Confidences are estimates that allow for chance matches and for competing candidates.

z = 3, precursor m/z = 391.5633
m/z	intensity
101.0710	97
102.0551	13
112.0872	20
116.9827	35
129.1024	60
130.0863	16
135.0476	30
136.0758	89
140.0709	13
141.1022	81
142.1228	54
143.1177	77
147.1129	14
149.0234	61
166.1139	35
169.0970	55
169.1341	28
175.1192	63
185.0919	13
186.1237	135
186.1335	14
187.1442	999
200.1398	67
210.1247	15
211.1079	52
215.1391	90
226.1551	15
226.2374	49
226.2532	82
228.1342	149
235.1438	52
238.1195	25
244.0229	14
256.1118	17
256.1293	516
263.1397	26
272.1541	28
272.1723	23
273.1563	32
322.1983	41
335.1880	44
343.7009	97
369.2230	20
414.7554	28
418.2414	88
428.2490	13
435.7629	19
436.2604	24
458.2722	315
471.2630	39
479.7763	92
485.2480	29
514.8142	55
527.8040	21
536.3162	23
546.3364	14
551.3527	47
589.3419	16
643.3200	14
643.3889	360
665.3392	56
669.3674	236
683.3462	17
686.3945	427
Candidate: TISK(+57.02)TKGQPR
Match confidence: 90%
Runners-up: none
Theoretical neutral mass: 1171.6673 Da
Precursor error: +0.6 ppm
Residues whose order the peaks leave open: T5-Q8
Marked peaks: 175.12: y1; 272.17: y2; 686.39: y6; 343.70: y6++; 436.26: y7++; 479.78: y8++; 536.32: y9++; 215.14: b2; 669.37: y6-NH3; 335.19: y6-NH3++; 471.26: y8-NH3++; 527.80: y9-NH3++; 235.14: b4-H2O++; 187.14: a2; 186.12: int. KG; 273.16: int. SK(+57.02); 101.07: Q immonium; 112.09: R-NH3 immonium

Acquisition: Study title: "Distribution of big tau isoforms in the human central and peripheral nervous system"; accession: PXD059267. organism=Homo sapiens. The sample: material: spinal cord. Proteins were cut into peptides with trypsin. Recorded with HCD fragmentation (instrument: Orbitrap Exploris 480).